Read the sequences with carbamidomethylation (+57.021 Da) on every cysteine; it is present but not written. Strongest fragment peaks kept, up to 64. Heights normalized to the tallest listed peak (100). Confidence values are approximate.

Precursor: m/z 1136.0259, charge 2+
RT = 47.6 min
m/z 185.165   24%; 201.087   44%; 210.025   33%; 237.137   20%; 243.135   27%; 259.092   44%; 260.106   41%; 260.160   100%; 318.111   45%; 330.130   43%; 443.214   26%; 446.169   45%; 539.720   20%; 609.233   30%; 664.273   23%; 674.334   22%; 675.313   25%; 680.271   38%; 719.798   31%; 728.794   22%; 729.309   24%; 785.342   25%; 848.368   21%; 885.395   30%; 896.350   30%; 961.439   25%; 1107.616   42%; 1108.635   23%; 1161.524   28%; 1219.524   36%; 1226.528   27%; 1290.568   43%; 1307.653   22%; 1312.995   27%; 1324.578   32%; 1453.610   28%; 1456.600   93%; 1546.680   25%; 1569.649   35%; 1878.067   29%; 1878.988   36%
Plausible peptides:
* DAMQYASESKDTELAEELLQ (high)
Formula: C95H151N23O39S | Monoisotopic mass: 2270.0260 Da | Precursor error: +4.9 ppm | Share of listed intensity explained: 56% | Bond coverage: 10 of 19 | Taxon: Homo sapiens | Neutral mass: 2270.037 Da
Fragment assignments:
201.09 → internal-AE
243.14 → y2-NH3
259.09 → internal-EE
260.11 → internal-MQ
260.16 → y2
318.11 → b3
330.13 → internal-AEE
443.21 → internal-ELAE
446.17 → b4
609.23 → b5
664.27 → b12²⁺
680.27 → b6
719.80 → b13-H2O²⁺
728.79 → b13²⁺
785.34 → b14²⁺
885.40 → b16²⁺
896.35 → b8
1456.60 → b13
1569.65 → b14

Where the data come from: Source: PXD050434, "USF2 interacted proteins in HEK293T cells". The sample was obtained from Homo sapiens. Sample details: strain: HEK293T; material: cells; genotype: overexpression of GFP-USF2; treatment: GFP-Trap pull-down (bait GFP-USF2); extract: GFP-Trap eluate. Proteolytic enzyme: trypsin. Instrument: Orbitrap Exploris 240, HCD.